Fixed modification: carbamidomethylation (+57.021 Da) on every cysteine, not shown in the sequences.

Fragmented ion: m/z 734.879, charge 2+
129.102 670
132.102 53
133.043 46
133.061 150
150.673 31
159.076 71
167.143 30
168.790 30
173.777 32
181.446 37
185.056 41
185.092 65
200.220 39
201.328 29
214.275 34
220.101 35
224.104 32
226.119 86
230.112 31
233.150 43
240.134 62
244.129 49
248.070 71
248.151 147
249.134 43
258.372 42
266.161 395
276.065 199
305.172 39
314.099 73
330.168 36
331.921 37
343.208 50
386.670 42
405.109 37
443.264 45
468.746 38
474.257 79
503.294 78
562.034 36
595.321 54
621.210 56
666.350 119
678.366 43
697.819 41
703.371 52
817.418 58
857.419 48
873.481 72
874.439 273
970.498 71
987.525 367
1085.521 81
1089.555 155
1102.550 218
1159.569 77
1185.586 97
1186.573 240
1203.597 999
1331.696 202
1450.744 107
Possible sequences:
1. HKTDLGNAETIRN (confidence 99%)
Elemental formula: C60H101N21O22; Theoretical neutral mass: 1467.7430 Da; Share of listed intensity explained: 56%; Cleavages seen: 9 of 12; From protein: UDP-glucuronosyltransferase (ugt-22, Q9U3Q6); Location: 421-433; Taxon: Caenorhabditis elegans; Peptide ends: one end was not made by the enzyme
Fragment annotation: y1 133.061, b2-18 248.151, b2-17 249.134, b2 266.161, int TDL 330.168, y4 503.294, b5 595.321, y12(2+) 666.350, y6 703.371, y7 817.418, y8-17 857.419, y8 874.439, y9-17 970.498, y9 987.525, y10-17 1085.521, y10 1102.550, y11-18 1185.586, y11-17 1186.573, y11 1203.597, y12 1331.696

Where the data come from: The biological material was derived from Caenorhabditis elegans. Recorded for this sample: strain: syp-4::ha(ie29); gfp::cosa-1(meIs8); genotype: HA-tagged SYP-4, GFP-tagged COSA-1; material: meiotic nuclei from germline; time: young adult (48 hours after L1); medium: peptone-enriched nematode growth medium with E. coli OP50; treatment: bait: anti-HA antibody (SYP-4::HA); extract: anti-HA immunoprecipitation, in-gel digestion. Proteins were digested with chymotrypsin.